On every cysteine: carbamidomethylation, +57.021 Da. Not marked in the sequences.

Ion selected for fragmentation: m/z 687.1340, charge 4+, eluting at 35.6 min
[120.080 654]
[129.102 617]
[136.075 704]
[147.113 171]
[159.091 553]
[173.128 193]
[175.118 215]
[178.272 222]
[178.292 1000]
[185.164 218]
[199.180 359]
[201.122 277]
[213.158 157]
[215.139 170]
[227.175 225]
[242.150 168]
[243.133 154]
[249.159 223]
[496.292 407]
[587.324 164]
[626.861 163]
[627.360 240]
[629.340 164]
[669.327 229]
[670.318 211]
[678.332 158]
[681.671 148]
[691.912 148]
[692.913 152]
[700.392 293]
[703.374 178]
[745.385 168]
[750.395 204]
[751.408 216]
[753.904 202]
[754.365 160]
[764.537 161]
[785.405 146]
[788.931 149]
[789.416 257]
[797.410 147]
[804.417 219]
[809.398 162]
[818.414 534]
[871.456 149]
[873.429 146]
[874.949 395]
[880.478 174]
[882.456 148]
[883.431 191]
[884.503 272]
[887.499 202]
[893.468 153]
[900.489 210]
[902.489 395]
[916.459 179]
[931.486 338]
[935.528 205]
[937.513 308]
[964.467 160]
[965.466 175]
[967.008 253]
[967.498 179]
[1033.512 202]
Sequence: KTSQAALLALLEQELIERFDVETK
Chance of being right: 90%
Theoretical neutral mass: 2744.4960 Da
Mass error: +4.0 ppm
Share of listed intensity explained: 30%
Bond coverage: 9 of 23
Source protein: Serine/threonine-protein phosphatase 4 regulatory subunit 1 (Ppp4r1, Q8K2V1)
Location: 149-172
Taxon: Mus musculus
Measured neutral mass: 2744.507 Da
Order taken from the database: K1-S3, Q4-A6, Q13-T23
What each peak is:
* 120.080 = immonium F
* 129.102 = y1-H2O
* 147.113 = y1
* 159.091 = b3++
* 587.324 = b6
* 700.392 = b7
* 745.385 = y12-NH3++
* 753.904 = y12++
* 809.398 = y13-H2O++
* 818.414 = y13++
* 874.949 = y14++
* 884.503 = b9
* 931.486 = y15++
* 967.008 = y16++

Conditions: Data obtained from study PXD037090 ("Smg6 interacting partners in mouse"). Sample from Mus musculus. Sample conditions: material: chromatoid body from testis; genotype: control (Smg6 floxed, Ngn3-Cre negative); extract: DDX4 immunoprecipitation (chromatoid body isolation). Digested with trypsin. Instrument and fragmentation method: LTQ Orbitrap Elite, HCD.